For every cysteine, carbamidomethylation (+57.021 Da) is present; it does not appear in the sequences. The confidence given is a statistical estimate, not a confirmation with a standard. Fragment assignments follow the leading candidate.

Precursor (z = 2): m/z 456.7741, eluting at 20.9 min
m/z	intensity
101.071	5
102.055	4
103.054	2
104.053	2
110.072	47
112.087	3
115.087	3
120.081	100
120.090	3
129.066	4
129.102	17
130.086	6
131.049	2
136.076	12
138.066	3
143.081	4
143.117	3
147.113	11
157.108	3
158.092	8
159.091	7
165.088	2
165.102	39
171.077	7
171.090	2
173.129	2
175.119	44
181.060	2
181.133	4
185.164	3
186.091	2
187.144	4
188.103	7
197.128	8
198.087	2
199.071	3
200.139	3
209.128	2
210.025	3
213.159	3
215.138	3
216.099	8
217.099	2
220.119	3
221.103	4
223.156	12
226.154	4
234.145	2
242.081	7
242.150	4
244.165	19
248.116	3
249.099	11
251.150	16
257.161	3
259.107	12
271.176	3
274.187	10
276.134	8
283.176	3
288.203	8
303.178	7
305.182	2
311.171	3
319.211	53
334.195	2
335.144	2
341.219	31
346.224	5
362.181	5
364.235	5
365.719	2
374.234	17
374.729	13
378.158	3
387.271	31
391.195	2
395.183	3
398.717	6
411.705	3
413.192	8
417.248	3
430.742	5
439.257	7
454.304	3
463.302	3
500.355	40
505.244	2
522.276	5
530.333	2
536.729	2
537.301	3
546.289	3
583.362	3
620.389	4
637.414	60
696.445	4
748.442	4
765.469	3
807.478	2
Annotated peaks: y1 at 175.119, y2 at 274.187, y3 at 387.271, y4 at 500.355, y5 at 637.414, y5++ at 319.211, y6 at 765.469, b2 at 276.134, b3 at 413.192, y1-H2O at 157.108, y1-NH3 at 158.092, y2-NH3 at 257.161, y5-NH3 at 620.389, y6-NH3 at 748.442, y6-NH3++ at 374.729, b2-NH3 at 259.107, b3-H2O at 395.183, int LV-CO at 185.164, int LV at 213.159, int HL-CO at 223.156, int HL at 251.150, int HLL at 364.235, int HLLV at 463.302, Imm-Q at 101.071, Imm-H at 110.072, Imm-R-NH3 at 112.087, Imm-F at 120.081
Rank 1: FQHLLVR
How sure: firm
Also possible: none in contention
Mods: none | Elemental formula: C43H69N13O9 | Calculated mass: 911.5341 Da | Error: -0.5 ppm | Matched intensity: 56% | Bonds covered: 6 of 6 | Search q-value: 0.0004 | Source protein: Uncharacterized protein (LOC106570873, A0ABM3CXL7) | Protein's organism: Salmo salar | Stretches of unproven order: none

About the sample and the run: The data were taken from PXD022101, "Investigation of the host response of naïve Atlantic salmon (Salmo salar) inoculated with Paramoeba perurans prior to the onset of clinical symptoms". Taxonomy: Salmo salar. Serum diluted in Tris/SDS buffer, reduced with DTT, FASP clean-up, iodoacetamide alkylation, trypsin digestion, C18 StageTip desalting; 60 min C18 nanoLC gradient, Q Exactive data-dependent top-12 HCD, label-free. Experimental condition: material: blood serum. The sample was digested using trypsin. Mass spectrometer Q Exactive, fragmentation HCD.